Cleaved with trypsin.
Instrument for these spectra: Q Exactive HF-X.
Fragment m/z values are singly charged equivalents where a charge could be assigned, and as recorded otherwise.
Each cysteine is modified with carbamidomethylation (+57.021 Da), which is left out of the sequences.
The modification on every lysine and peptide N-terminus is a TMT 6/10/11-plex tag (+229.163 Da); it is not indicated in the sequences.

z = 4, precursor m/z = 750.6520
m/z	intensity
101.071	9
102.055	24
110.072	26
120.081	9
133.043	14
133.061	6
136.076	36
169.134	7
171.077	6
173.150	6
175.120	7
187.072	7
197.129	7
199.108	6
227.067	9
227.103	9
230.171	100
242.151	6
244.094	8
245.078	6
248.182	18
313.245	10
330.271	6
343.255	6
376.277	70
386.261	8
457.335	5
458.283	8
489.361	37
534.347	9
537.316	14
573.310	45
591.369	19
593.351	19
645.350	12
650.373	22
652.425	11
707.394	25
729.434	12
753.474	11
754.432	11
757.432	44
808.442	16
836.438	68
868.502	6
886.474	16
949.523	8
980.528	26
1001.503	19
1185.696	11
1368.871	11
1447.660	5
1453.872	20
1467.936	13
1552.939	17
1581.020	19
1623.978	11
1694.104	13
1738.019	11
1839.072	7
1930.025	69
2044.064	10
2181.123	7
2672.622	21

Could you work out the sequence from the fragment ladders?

The neutral mass calculated from the precursor m/z 750.6520 and charge 4+ is 2998.579 Da.

y ladder, read from the C-terminal end, beginning with water plus a proton (19.018):
y1 376.277: +357.259 = K(+229.16)
y2 489.361: +113.084 = L/I
y3 652.425: +163.064 = Y
y4 753.474: +101.049 = T
y5 868.502: +115.028 = D
y ion 1453.872: +585.370 = an open gap
y ion 1552.939: +99.067 = V
y ion 1623.978: +71.039 = A
y ion 1738.019: +114.041 = N
y ion 1839.072: +101.053 = T
MH+ - last y ion: 1160.51 = an open gap

Beginning at a proton (1.007), read the b ions from the N-terminus:
b1 343.255: +342.248 = L/I with the terminal +229.16
b2 458.283: +115.028 = D
b3 573.310: +115.027 = D
b5 757.432: +184.122 = possibly A + L/I (order not shown)
b6 886.474: +129.042 = E
b7 1001.503: +115.029 = D
b ion 1447.660: +446.157 = an open gap

From b 1001.503, y 1839.072 and the neutral mass: 160.02 = C(+57.02)

Partial sequence: LDD(184.122 Da)EDCTNAV(585.370 Da)DTYLK. Mass does not tell L from I, so L stands for either.

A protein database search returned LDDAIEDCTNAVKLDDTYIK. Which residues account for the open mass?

184.122: AI, 184.121 by calculation
585.370: K[+229.1629]LD, 585.369 by calculation
Whole peptide: calculated 2998.578 Da, measured 2998.579.

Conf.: very strong, 99%
What each peak is:
| m/z | ion |
|---|---|
| 376.277 | y1 |
| 489.361 | y2 |
| 652.425 | y3 |
| 753.474 | y4 |
| 868.502 | y5 |
| 1453.872 | y8 |
| 1552.939 | y9 |
| 1623.978 | y10 |
| 1738.019 | y11 |
| 1839.072 | y12 |
| 343.255 | b1 |
| 458.283 | b2 |
| 573.310 | b3 |
| 757.432 | b5 |
| 886.474 | b6 |
| 1001.503 | b7 |
| 1447.660 | b11 |
| 729.434 | a5 |
| 102.055 | imm(E) |
| 133.043 | imm(C(cam)) |
| 136.076 | imm(Y) |
| 230.171 | cleaved tag |